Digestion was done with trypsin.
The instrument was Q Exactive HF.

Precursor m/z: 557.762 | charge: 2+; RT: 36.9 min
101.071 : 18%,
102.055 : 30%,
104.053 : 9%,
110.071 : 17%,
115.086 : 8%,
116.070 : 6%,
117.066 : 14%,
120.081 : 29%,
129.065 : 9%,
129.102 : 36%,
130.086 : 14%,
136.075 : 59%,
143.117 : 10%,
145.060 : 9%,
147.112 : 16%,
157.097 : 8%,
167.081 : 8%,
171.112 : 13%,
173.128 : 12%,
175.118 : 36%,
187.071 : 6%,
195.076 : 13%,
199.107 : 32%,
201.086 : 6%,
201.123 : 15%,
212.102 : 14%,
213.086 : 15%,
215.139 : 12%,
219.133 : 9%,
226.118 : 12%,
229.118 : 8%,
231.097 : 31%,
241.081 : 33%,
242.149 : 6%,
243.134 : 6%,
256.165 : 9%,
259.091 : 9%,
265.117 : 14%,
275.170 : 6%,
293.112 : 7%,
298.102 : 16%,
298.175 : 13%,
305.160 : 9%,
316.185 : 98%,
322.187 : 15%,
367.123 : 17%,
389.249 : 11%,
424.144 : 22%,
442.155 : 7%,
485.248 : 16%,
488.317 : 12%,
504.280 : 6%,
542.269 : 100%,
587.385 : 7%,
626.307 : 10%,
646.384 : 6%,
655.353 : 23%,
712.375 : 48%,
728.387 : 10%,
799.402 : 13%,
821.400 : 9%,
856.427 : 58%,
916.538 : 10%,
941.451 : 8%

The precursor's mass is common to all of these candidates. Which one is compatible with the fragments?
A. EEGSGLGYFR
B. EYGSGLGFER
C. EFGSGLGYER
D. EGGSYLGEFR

The answer is EEGSGLGYFR, option A.

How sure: 99%
Interpreted peaks: 542.269 -> y4 | 136.075 -> Y immonium | 856.427 -> y8 | 712.375 -> y6 | 175.118 -> y1 | 241.081 -> b2-H2O | 231.097 -> a2 | 102.055 -> a1 | 120.081 -> F immonium | 655.353 -> y5 | 298.102 -> b3-H2O | 485.248 -> y3 | 322.187 -> y2 | 117.066 -> int(GS-CO) | 171.112 -> int(GL) | 799.402 -> y7 | 143.117 -> int(GL-CO) | 145.060 -> int(GS) | 305.160 -> y2-NH3 | 259.091 -> b2 | 442.155 -> b5-H2O | 187.071 -> int(EG)